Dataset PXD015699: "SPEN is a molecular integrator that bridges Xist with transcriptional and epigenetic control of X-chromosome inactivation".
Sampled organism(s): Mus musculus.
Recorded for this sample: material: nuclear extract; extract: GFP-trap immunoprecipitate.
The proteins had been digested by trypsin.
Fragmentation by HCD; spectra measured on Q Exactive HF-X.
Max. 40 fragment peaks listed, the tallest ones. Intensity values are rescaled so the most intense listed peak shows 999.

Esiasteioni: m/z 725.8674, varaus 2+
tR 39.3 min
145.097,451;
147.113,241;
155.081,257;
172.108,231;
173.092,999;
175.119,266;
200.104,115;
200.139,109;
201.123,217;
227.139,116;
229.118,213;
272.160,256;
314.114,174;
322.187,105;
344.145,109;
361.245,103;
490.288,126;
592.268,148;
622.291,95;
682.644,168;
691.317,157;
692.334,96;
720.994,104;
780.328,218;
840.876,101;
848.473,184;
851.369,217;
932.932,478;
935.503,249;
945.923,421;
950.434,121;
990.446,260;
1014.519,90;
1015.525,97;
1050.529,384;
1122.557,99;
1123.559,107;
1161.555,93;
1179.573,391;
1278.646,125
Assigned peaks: y1 +K = 147.113, y3 +TI = 361.245, y4 +E = 490.288, y8 = 848.473, y9 +S = 935.503, y10 +D = 1050.529, y11 +E = 1179.573, y12 +V = 1278.646, b2 +TA = 173.092, b3 +V = 272.160, y11-H2O = 1161.555, b2-H2O = 155.081, a2 = 145.097, internal TV = 201.123, internal VE = 229.118, internal VED = 344.145
Peptide call: TAVEDSGTTVETIK
Certainty: 99%
Close rivals: none found
Modified residues: none | Theoretical neutral mass: 1449.7199 Da | Intensity explained: 52%